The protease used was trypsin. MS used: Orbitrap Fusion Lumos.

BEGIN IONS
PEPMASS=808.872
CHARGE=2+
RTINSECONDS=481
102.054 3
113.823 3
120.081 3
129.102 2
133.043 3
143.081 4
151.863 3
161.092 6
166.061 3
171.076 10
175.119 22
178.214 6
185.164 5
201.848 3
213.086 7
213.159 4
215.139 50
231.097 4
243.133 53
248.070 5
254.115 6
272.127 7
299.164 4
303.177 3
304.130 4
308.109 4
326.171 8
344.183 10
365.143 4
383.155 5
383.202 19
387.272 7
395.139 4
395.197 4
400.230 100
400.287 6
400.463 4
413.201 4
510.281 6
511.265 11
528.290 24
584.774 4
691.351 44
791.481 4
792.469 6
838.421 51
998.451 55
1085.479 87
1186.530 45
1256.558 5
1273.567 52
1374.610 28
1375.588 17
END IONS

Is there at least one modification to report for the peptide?
Yes, list carbamidomethylation on C7.

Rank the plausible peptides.
#1 LETSTSC[Carbamidomethyl]FYQPQR, confident

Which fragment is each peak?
[(102.054, "imm. E"), (120.081, "imm. F"), (133.043, "imm. C(cam)"), (175.119, "y1"), (213.086, "internal ET-H2O"), (215.139, "a2"), (231.097, "internal ET"), (243.133, "b2"), (248.070, "internal SC[Carbamidomethyl]"), (303.177, "y2"), (308.109, "internal C[Carbamidomethyl]F"), (326.171, "b3-H2O"), (344.183, "b3"), (383.202, "y3-NH3"), (395.139, "internal SC[Carbamidomethyl]F"), (400.230, "y3"), (413.201, "b4-H2O"), (510.281, "y4-H2O"), (511.265, "y4-NH3"), (528.290, "y4"), (691.351, "y5"), (838.421, "y6"), (998.451, "y7"), (1085.479, "y8"), (1186.530, "y9"), (1273.567, "y10"), (1374.610, "y11")]

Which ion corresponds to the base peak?
m/z 400.230: y3, the last 3 residues (PQR), charge 1+.

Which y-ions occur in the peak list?
y1, y2, y3, y4, y5, y6, y7, y8, y9, y10 and y11.

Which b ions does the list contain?
b2 and b3.

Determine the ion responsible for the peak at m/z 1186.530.
It is y9 at m/z 1186.530: the last 9 residues (TSCFYQPQR), charge 1+.